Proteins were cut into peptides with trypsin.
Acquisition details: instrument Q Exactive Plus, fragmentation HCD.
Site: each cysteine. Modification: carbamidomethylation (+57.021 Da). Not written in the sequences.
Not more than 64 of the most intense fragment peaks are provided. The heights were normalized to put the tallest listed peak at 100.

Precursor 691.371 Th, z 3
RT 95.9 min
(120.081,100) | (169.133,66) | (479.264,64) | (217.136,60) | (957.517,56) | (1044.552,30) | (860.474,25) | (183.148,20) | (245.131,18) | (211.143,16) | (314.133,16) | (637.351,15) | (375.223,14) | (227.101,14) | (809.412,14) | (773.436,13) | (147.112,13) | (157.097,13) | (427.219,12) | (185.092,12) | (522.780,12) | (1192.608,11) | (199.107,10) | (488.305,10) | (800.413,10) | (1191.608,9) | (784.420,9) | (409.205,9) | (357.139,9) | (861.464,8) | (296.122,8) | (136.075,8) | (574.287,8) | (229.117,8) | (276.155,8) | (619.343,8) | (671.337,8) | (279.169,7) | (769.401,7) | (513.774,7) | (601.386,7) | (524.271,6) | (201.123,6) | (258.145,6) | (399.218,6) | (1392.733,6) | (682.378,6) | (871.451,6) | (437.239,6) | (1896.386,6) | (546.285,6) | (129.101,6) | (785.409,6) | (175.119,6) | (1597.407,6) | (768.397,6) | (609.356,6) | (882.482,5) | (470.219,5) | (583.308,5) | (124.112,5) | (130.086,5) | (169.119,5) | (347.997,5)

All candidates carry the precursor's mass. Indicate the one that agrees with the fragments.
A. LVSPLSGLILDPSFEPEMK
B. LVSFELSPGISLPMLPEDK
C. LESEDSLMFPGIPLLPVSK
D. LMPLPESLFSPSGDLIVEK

The answer is LMPLPESLFSPSGDLIVEK, option D. b and y ions that find a matching peak: 1 for A, 1 for B, 1 for C and 15 for D.

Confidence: confident
Peaks accounted for: 120.081 -> imm. F | 479.264 -> y9^2 | 217.136 -> a2 | 957.517 -> y9 | 1044.552 -> y10 | 860.474 -> y8 | 183.148 -> internal-PL-CO | 245.131 -> b2 | 211.143 -> internal-PL | 314.133 -> internal-PES | 637.351 -> internal-PLPESL | 375.223 -> y3 | 227.101 -> internal-PE | 809.412 -> y15^2 | 773.436 -> y7 | 147.112 -> y1 | 157.097 -> internal-SP-CO | 427.219 -> internal-LPES | 185.092 -> internal-SP | 522.780 -> y10^2 | 1192.608 -> y11 13C | 199.107 -> internal-PE-CO | 488.305 -> y4 | 800.413 -> y15-H2O^2 | 1191.608 -> y11 | 357.139 -> internal-PSGD | 296.122 -> internal-PES-H2O | 574.287 -> internal-PESLF | 229.117 -> internal-DL | 276.155 -> y2 | 513.774 -> y10-H2O^2 | 601.386 -> y5 | 524.271 -> internal-PLPES | 201.123 -> internal-SL | 258.145 -> y2-H2O | 437.239 -> internal-PLPE | 129.101 -> y1-H2O | 768.397 -> b7 | 470.219 -> internal-PSGDL | 583.308 -> internal-PSGDLI | 130.086 -> y1-NH3